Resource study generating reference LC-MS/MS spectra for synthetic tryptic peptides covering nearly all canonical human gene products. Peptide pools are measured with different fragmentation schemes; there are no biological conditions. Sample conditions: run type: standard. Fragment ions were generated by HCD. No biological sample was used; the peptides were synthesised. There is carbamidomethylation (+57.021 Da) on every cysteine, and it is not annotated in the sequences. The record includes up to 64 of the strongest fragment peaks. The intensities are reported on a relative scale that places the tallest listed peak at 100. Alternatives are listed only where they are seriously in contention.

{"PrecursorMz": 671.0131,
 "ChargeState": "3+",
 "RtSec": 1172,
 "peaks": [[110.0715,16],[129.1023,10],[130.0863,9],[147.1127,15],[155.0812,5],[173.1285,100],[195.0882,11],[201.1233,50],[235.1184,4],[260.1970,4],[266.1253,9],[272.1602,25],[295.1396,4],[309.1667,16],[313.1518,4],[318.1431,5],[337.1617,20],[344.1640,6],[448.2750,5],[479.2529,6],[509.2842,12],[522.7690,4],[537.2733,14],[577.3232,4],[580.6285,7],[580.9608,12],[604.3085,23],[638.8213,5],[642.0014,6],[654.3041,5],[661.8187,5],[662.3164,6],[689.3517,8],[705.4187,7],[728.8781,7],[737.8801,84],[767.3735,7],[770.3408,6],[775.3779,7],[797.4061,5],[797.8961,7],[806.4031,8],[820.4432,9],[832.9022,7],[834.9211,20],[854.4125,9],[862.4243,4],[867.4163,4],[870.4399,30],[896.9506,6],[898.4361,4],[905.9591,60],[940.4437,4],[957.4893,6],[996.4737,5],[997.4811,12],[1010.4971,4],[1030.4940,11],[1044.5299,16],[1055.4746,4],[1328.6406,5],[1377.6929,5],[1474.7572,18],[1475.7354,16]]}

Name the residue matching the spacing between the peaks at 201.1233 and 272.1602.
Delta = 71.0369; match: alanine (A) (residue mass 71.0371).

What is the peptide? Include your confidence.
SLAAGHPGYISHDKETSIK 99%

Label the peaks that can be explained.
110.0715 = Imm-H, 129.1023 = y1-H2O, 130.0863 = y1-NH3, 147.1127 = y1, 155.0812 = int(PG), 173.1285 = a2, 195.0882 = int(GH), 201.1233 = b2, 235.1184 = int(HP), 260.1970 = y2, 266.1253 = int(AGH), 272.1602 = b3, 318.1431 = int(PGY), 337.1617 = int(AAGH), 448.2750 = y4, 479.2529 = y8(2+), 509.2842 = a6, 522.7690 = y9(2+), 537.2733 = b6, 577.3232 = y5, 580.6285 = y16(3+), 580.9608 = y16(3+) isotope, 604.3085 = y17(3+), 642.0014 = y18(3+), 689.3517 = y12(2+), 705.4187 = y6, 728.8781 = y13-H2O(2+), 737.8801 = y13(2+), 797.4061 = y14-H2O(2+), 797.8961 = y14-NH3(2+), 806.4031 = y14(2+), 820.4432 = y7, 832.9022 = b16(2+), 834.9211 = y15(2+), 854.4125 = b9, 867.4163 = b17-H2O(2+), 870.4399 = y16(2+), 896.9506 = y17-H2O(2+), 905.9591 = y17(2+), 957.4893 = y8, 1044.5299 = y9, 1377.6929 = y12, 1474.7572 = y13